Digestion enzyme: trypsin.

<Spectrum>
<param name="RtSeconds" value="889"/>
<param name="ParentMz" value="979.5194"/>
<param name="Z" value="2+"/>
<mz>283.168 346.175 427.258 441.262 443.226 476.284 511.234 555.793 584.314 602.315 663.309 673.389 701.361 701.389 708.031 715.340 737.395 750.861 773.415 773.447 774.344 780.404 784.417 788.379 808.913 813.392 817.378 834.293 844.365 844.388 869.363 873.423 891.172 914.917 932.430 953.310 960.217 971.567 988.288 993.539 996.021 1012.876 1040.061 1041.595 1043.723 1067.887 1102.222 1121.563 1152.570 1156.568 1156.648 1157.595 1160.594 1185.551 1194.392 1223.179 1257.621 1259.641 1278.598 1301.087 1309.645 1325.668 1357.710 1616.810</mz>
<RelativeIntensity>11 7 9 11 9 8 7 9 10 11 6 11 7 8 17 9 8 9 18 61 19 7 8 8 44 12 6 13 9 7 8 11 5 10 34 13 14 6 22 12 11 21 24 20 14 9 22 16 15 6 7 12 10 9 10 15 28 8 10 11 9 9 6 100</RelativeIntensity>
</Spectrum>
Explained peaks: y4 at 476.284, y7 +PSL at 773.447, y9 +GY at 993.539, y11 +TY at 1257.621, y14 +PYV at 1616.810, y14++ at 808.913, y15++ +E at 873.423, b5 at 602.315, b6 +V at 701.389, b5-H2O at 584.314, b7-H2O at 784.417, a6 at 673.389
Best candidate: IVEPYVTYGYPSLSTIR - high
Modified residues: none
Theoretical neutral mass: 1957.0197 Da
Matched intensity: 34%
Cleavages seen: 7 of 16
Source protein: 60S ribosomal protein L7, putative (PBK173_000055700, A0A0Y9UCX4)
Residues the ladder does not order: I1-V2, P4-Y5, T7-Y8, G9-Y10, P11-L13, S14-R17